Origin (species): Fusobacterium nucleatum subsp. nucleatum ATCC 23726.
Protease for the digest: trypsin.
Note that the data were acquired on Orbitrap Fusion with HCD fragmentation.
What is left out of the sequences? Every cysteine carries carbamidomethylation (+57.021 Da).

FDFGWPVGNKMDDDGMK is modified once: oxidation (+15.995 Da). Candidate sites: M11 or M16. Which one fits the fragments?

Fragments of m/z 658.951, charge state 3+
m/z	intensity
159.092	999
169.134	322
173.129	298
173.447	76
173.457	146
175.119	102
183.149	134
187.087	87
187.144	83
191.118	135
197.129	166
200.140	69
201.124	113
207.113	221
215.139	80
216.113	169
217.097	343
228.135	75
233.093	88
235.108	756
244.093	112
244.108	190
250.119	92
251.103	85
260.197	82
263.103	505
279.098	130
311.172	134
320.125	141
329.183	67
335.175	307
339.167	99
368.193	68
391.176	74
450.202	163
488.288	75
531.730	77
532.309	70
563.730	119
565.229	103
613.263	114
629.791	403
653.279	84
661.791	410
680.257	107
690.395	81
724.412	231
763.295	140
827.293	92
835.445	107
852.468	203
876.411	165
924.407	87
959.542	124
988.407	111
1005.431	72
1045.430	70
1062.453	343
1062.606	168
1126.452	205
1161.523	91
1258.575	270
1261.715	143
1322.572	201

The ions y3 at 335.175, y4 at 450.202 and y6 at 680.257 fit M11 and not M16. Site: M11. Peptide: FDFGWPVGNKM[Oxidation]DDDGMK.

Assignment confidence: confident
Peak labels: immonium W = 159.09 | a2 = 235.11 | b2 = 263.10 | internal DFG = 320.13 | y3 = 335.18 | internal PVGN = 368.19 | internal FGW = 391.18 | y4 = 450.20 | y10-CH4SO(2+) = 531.73 | y10(2+) = 563.73 | y5 = 565.23 | y11(2+) = 613.26 | y12-CH4SO(2+) = 629.79 | b5 = 653.28 | y12(2+) = 661.79 | y6 = 680.26 | y7-CH4SO = 763.30 | y7 = 827.29 | y9-CH4SO = 1005.43 | y10-CH4SO = 1062.45 | y10 = 1126.45 | y11-CH4SO = 1161.52 | y12-CH4SO = 1258.58 | y12 = 1322.57